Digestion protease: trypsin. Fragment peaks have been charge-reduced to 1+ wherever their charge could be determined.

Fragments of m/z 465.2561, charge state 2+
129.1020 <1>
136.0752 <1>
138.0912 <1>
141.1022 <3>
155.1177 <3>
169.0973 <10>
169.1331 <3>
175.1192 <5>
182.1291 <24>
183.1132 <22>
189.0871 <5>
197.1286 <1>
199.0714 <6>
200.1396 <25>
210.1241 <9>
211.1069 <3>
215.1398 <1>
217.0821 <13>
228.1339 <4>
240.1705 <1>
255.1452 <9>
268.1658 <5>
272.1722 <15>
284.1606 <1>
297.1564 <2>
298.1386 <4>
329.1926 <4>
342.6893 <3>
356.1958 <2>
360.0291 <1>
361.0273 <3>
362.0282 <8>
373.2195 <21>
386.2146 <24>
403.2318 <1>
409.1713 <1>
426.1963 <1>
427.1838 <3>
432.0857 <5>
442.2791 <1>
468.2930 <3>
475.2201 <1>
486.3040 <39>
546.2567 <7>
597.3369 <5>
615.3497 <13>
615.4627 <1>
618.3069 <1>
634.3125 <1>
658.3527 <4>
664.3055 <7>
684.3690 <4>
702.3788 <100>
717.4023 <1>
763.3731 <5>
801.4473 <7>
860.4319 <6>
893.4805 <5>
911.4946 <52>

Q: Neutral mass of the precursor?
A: Taking the proton mass 1.00728 off the m/z and then multiplying by 2 gives 928.498 Da.

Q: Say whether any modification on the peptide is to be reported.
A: No, nothing to report.

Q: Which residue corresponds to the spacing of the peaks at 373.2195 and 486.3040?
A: Gap of 113.0845 observed, consistent with residue mass 113.0841 for leucine or isoleucine (L/I).

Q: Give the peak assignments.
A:
175.1192,y(1)
189.0871,internal SE-CO
197.1286,internal IT-H2O
199.0714,internal SE-H2O
200.1396,a(2)
210.1241,b(2)-H2O
211.1069,b(2)-NH3
215.1398,internal IT
217.0821,internal SE
228.1339,b(2)
255.1452,y(2)-NH3
272.1722,y(2)
297.1564,b(3)-H2O
298.1386,b(3)-NH3
342.6893,y(6)-H2O 2+
356.1958,y(3)-NH3
373.2195,y(3)
426.1963,b(4)-H2O
427.1838,b(4)-NH3
468.2930,y(4)-H2O
486.3040,y(4)
597.3369,y(5)-H2O
615.3497,y(5)
684.3690,y(6)-H2O
702.3788,y(6)
801.4473,y(7)

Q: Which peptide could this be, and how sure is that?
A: QVSEITPR (confidence 99%)

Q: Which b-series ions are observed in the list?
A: b2.

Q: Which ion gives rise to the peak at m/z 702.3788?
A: The signal at m/z 702.3788 corresponds to y(6), namely the last 6 residues (SEITPR), charge 1+.

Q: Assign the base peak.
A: The peak at m/z 702.3788 is assigned to y(6), which represents the last 6 residues (SEITPR), charge 1+.

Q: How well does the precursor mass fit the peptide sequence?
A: The error is -0.2 ppm, given a calculated m/z of 465.2562.